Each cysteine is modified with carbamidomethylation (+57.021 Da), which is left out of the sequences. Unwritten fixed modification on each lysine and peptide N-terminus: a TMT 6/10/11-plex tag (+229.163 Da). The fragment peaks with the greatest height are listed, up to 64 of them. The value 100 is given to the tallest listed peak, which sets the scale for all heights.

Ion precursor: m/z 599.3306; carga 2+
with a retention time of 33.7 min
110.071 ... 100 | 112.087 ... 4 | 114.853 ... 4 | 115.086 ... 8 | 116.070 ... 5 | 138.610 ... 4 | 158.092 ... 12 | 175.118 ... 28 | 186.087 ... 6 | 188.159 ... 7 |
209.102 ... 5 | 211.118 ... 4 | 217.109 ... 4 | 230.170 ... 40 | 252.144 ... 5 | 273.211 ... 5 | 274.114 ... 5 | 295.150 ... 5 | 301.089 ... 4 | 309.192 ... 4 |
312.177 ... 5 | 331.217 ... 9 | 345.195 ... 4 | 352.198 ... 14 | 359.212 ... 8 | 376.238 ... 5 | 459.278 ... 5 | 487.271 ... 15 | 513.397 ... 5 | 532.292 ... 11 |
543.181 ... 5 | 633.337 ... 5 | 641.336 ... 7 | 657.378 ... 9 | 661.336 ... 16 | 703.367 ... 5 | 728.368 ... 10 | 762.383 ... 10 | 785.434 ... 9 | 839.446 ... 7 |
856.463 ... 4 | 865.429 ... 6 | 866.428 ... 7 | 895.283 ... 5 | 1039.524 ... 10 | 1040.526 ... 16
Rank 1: EQIGQTHR (0.98)
Calculated monoisotopic mass: 1196.6465 Da
Intensity explained: 56%
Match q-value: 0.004
Residues whose order the peaks leave open: I3-G4
Peak assignments:
- immonium H, 110.071
- immonium R-NH3, 112.087
- y(1)-NH3, 158.092
- y(1), 175.118
- internal GQ, 186.087
- whole tag, 230.170
- y(2)-NH3, 295.150
- y(2), 312.177
- a(1), 331.217
- b(1), 359.212
- a(2), 459.278
- b(2), 487.271
- b(4), 657.378
- b(5), 785.434
- y(7), 839.446

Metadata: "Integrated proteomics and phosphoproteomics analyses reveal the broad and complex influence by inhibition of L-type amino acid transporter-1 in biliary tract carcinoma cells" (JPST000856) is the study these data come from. The sample originates from Homo sapiens. Conditions of this sample: strain: KKU-100; material: biliary tract cancer cells; extract: whole proteome. The protease used was trypsin. Instrument = Q Exactive.